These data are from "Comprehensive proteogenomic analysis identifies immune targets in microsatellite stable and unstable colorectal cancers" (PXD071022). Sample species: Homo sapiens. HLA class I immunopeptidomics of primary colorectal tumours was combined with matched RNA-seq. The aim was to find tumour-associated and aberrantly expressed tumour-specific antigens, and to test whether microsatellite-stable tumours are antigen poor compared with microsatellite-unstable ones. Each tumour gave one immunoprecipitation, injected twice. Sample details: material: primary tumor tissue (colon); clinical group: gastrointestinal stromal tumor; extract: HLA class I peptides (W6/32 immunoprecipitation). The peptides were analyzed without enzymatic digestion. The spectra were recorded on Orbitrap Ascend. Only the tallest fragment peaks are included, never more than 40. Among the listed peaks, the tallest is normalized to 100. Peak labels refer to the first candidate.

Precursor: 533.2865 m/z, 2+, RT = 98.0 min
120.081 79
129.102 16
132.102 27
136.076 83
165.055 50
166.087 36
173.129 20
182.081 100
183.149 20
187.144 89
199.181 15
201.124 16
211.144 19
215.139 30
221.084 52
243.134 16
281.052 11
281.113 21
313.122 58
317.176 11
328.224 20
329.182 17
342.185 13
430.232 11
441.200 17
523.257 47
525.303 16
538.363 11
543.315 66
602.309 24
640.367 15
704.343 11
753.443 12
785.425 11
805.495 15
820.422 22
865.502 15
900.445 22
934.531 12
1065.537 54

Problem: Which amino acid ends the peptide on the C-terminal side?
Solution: Tyrosine (Y)

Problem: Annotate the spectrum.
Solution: y1 +Y (182.081), y2 +M (313.122), y4 +PL (523.257), b2 +TI (215.139), b3 +L (328.224), b5 +SQ (543.315), b6 +P (640.367), b7 +L (753.443), b5-H2O (525.303), a2 (187.144), int LS-CO (173.129), int PL-CO (183.149), int LS (201.124), int PL (211.144), int LSQ (329.182), int PLM (342.185), imm(Y) (136.076)

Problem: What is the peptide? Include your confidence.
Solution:
- TILSQPLMY (0.99)